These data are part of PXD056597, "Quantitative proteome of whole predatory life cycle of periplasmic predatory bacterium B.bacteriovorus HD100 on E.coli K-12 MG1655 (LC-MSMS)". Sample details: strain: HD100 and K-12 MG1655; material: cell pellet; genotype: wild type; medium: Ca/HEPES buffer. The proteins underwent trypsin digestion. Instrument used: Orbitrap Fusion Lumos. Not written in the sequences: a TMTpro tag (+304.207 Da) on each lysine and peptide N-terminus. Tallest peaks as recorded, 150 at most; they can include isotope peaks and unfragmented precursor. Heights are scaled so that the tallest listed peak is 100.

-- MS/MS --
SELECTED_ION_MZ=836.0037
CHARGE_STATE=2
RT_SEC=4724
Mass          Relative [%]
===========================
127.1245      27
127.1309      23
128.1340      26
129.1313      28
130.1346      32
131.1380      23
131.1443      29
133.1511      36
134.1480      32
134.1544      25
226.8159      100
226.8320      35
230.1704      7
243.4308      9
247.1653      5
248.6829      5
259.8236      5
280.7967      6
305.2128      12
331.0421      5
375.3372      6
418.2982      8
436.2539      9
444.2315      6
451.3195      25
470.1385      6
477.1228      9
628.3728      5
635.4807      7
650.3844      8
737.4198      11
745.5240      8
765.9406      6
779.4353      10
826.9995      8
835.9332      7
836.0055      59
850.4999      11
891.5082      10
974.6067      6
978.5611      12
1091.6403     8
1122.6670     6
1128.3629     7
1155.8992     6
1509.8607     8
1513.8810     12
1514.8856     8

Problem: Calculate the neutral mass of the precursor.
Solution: 1669.993 Da, which is the difference m/z − 1.00728 multiplied by 2.

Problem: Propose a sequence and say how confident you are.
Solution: MLTSLQLEK (prob. 0.99)

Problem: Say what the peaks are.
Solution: 451.32 -> y1 +K, 1122.67 -> y7, 436.25 -> b1 +M, 650.38 -> b3 +LT, 737.42 -> b4 +S, 850.50 -> b5 +L, 978.56 -> b6 +Q, 1091.64 -> b7 +L, 827.00 -> p-H2O^2, 836.01 -> p^2, 305.21 -> tag ion, 127.12 -> tag reporter, 127.13 -> tag reporter, 128.13 -> tag reporter, 129.13 -> tag reporter, 130.13 -> tag reporter, 131.14 -> tag reporter, 131.14 -> tag reporter, 133.15 -> tag reporter, 134.15 -> tag reporter, 134.15 -> tag reporter

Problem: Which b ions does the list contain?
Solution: b1, b3, b4, b5, b6 and b7.

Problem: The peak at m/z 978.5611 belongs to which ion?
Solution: Ion: b6. m/z: 978.5611. Corresponds to the first 6 residues (MLTSLQ), charge 1+.

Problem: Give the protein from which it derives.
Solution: MurD protein (murD, Q6MRM3), residues 227 to 235.